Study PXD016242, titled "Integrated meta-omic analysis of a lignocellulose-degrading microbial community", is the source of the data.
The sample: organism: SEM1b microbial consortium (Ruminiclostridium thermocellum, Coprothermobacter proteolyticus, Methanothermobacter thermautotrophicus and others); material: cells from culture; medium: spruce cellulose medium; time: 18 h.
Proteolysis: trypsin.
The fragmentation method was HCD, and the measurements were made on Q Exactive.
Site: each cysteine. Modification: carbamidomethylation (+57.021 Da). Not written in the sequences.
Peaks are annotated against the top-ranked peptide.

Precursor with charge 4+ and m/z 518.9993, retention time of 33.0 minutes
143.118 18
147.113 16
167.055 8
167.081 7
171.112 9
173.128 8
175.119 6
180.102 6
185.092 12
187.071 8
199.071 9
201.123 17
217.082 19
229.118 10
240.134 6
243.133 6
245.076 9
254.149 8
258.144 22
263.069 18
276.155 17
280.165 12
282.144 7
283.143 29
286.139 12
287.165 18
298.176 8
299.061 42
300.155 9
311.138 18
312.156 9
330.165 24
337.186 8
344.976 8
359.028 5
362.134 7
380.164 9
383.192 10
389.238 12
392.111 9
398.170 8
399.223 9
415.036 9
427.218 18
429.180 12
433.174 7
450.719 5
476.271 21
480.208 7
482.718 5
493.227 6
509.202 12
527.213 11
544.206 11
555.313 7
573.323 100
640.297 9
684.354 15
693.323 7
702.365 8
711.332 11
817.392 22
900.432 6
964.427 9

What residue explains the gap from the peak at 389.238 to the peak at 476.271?
The two peaks differ by 87.033; this matches serine (S), residue mass 87.032.

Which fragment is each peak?
147.113 y1 +K | 276.155 y2 +E | 389.238 y3 +L | 476.271 y4 +S | 573.323 y5 +P | 287.165 y5 2+ | 702.365 y6 +E | 817.392 y7 +D | 964.427 y8 +M[Oxidation] | 482.718 y8 2+ | 311.138 b2 +FY | 398.170 b3 +S | 527.213 b4 +E | 640.297 b5 +L | 711.332 b6 +A | 258.144 y2-H2O | 555.313 y5-H2O | 684.354 y6-H2O | 900.432 y8-CH4SO | 450.719 y8-CH4SO 2+ | 380.164 b3-H2O | 509.202 b4-H2O | 693.323 b6-H2O | 283.143 a2 | 143.118 internal AV-CO | 167.081 internal PS-H2O | 171.112 internal AV | 173.128 internal SL-CO | 185.092 internal PS | 187.071 internal EG | 199.071 internal SE-H2O | 201.123 internal SL | 217.082 internal SE | 229.118 internal VE | 243.133 internal EL | 245.076 internal DE | 263.069 internal M[Oxidation]D | 280.165 internal PSL-H2O | 282.144 internal AVE-H2O | 286.139 internal VEG | 298.176 internal PSL | 300.155 internal AVE | 312.156 internal SEL-H2O | 330.165 internal SEL | 392.111 internal M[Oxidation]DE | 399.223 internal VEGL | 427.218 internal EPSL | 433.174 internal GLM[Oxidation]D | 493.227 internal YSEL

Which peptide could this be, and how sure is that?
FYSELAVEGLM[Oxidation]DEPSLEK [0.99]